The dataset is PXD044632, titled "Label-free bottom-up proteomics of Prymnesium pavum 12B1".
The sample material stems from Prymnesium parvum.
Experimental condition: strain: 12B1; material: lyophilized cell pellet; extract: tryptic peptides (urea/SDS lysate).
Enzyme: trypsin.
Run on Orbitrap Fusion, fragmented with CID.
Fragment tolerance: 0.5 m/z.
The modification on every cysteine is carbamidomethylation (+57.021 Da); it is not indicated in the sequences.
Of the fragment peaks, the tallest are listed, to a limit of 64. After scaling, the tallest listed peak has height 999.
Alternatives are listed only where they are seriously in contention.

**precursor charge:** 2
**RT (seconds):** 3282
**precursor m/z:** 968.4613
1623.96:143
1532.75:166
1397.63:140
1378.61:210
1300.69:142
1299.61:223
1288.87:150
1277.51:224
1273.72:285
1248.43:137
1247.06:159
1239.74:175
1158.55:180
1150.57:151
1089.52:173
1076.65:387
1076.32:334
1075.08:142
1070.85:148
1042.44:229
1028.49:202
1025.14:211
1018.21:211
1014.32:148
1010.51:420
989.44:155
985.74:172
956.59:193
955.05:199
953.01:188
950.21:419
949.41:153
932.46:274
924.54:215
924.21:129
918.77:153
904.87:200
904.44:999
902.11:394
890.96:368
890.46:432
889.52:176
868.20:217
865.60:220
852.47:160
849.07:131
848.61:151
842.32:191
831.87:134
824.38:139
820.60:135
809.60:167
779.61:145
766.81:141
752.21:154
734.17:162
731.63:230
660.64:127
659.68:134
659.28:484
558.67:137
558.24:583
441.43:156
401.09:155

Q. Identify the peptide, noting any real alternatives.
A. EASLEASTASVSGSTPGSAAR (0.99)

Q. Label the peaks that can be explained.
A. 401.09 [b4], 558.24 [y6], 659.28 [y7], 842.32 [b9-H2O], 890.46 [y10], 904.44 [y20 2+], 989.44 [y11], 1028.49 [b11-H2O], 1076.65 [y12], 1248.43 [y14], 1277.51 [b14], 1378.61 [b15], 1532.75 [b17]

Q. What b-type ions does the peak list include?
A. b4, b14, b15 and b17.